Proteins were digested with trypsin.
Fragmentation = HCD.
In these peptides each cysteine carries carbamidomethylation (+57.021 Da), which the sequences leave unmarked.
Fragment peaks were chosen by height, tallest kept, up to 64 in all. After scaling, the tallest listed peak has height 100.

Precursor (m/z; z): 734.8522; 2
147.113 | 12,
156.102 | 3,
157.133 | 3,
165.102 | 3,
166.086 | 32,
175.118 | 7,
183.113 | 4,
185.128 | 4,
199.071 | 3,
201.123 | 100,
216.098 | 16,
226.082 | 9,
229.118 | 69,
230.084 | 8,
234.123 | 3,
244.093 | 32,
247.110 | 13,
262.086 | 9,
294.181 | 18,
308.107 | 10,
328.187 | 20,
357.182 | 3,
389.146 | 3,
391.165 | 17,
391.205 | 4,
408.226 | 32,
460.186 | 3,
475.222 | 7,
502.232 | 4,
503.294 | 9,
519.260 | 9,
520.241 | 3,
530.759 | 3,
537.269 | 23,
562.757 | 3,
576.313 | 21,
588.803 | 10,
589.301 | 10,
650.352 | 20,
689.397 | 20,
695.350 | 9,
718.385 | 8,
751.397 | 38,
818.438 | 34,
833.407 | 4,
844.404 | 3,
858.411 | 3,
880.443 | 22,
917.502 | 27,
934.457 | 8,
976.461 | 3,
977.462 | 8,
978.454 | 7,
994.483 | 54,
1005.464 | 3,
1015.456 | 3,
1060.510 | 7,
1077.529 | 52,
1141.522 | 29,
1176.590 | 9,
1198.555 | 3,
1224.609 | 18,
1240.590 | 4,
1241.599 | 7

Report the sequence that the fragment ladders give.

The precursor at m/z 734.8522 with charge 2+ has a neutral mass of 1467.690 Da.

y series from the C-terminal end, starting value H2O + H+ (19.018):
y1 147.113: +128.095 = K
y2 294.181: +147.068 = F
y3 408.226: +114.045 = N
y4 537.269: +129.043 = E
y5 650.352: +113.083 = L/I
y6 751.397: +101.045 = T
y7 880.443: +129.046 = E
y8 994.483: +114.040 = N
y9 1141.522: +147.039 = M(+15.99)
y10 1240.590: +99.068 = V
Step from the last y ion to MH+: 228.11 = tentatively D + L/I, or E + V, or M + P, order unknown

Stepping through the b ions from the N-terminus, beginning from a proton (1.007):
b2 229.118: +228.111 = tentatively D + L/I, or E + V, or M + P, order unknown
b3 328.187: +99.069 = V
b4 475.222: +147.035 = M(+15.99)

Combined: [gap 228.111]VM[Oxidation]NETLENFK. These steps give only the mass of each gap. L = Leu or Ile.

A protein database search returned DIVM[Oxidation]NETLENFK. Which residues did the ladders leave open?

228.111: DI, 228.111 by calculation
Whole peptide: calculated 1467.692 Da, measured 1467.690.

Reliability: 0.99
Assignments: y1+ at 147.11; y2+ at 294.18; y3+ at 408.23; y4+ at 537.27; y5+ at 650.35; y6+ at 751.40; y7+ at 880.44; y8+ at 994.48; y9+ at 1141.52; y10+ at 1240.59; b2+ at 229.12; b3+ at 328.19; b4+ at 475.22; y4-H2O+ at 519.26; y4-NH3+ at 520.24; y8-H2O+ at 976.46; y8-NH3+ at 977.46; y9-CH4SO+ at 1077.53; y9-NH3++ at 562.76; y10-CH4SO+ at 1176.59; a2+ at 201.12; NE-CO internal at 216.10; NE-H2O internal at 226.08; NE internal at 244.09; VM[Oxidation] internal at 247.11; M[Oxidation]N internal at 262.09; ENF internal at 391.17